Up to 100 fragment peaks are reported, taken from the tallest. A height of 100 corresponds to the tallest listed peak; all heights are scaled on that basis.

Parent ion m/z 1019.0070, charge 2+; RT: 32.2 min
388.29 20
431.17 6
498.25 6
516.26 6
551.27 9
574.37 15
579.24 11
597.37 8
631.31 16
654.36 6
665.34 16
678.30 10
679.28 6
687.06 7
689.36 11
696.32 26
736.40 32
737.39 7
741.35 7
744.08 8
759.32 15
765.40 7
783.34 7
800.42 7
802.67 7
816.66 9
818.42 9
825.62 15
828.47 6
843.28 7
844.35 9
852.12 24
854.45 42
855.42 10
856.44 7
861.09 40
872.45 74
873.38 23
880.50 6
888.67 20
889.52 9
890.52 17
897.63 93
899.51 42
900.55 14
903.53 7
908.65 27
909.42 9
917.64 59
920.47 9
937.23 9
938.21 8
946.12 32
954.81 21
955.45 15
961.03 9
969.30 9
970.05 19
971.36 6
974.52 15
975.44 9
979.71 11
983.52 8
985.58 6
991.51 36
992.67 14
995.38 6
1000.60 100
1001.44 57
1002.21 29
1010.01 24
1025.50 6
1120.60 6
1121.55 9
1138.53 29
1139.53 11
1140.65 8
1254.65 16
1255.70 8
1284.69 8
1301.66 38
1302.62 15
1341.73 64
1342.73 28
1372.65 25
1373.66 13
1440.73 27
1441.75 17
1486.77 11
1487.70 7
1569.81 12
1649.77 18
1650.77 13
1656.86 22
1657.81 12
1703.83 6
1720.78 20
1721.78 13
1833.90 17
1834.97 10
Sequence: KDHSEVSNQLYANYAIGK [0.99]
Molecular formula: C89H137N25O30
Mass error: +1.5 ppm
Bond coverage: 15 of 17
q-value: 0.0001
Protein: Vacuolar proton pump subunit B (CHLRE_02g076350v5, A8IA45)
Protein positions: 407-424
Precursor neutral mass: 2035.999 Da
Order taken from the database: K1-D2, G17-K18
Annotation: 388.29 [y4], 551.27 [y5], 579.24 [b5-H2O], 597.37 [b5], 665.34 [y6], 678.30 [b6-H2O], 696.32 [b6], 736.40 [y7], 737.39 [y7 isotope], 765.40 [b7-H2O], 783.34 [b7], 825.62 [b14++], 861.09 [b15++], 880.50 [b8-NH3], 897.63 [y16++], 899.51 [y8], 900.55 [y8 isotope], 917.64 [b16++], 946.12 [b17++ or y17-H2O++], 1010.01 [precursor-H2O++], 1025.50 [b9], 1120.60 [b10-H2O], 1121.55 [b10-NH3], 1138.53 [b10], 1139.53 [b10 isotope], 1140.65 [y10], 1254.65 [y11], 1255.70 [y11 isotope], 1284.69 [b11-NH3], 1301.66 [b11], 1302.62 [b11 isotope], 1341.73 [y12], 1342.73 [y12 isotope], 1372.65 [b12], 1373.66 [b12 isotope], 1440.73 [y13], 1441.75 [y13 isotope], 1486.77 [b13], 1487.70 [b13 isotope], 1569.81 [y14], 1649.77 [b14], 1650.77 [b14 isotope], 1656.86 [y15], 1657.81 [y15 isotope], 1703.83 [b15-NH3], 1720.78 [b15], 1721.78 [b15 isotope], 1833.90 [b16], 1834.97 [b16 isotope]

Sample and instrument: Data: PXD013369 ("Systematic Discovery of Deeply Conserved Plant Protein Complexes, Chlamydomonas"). Biological source: Chlamydomonas reinhardtii. Recorded for this sample: run type: fraction series; material: whole cells; fraction: 50. Digestion enzyme: trypsin. Note that fragmentation was by CID. Fragment tolerance: 0.5 m/z.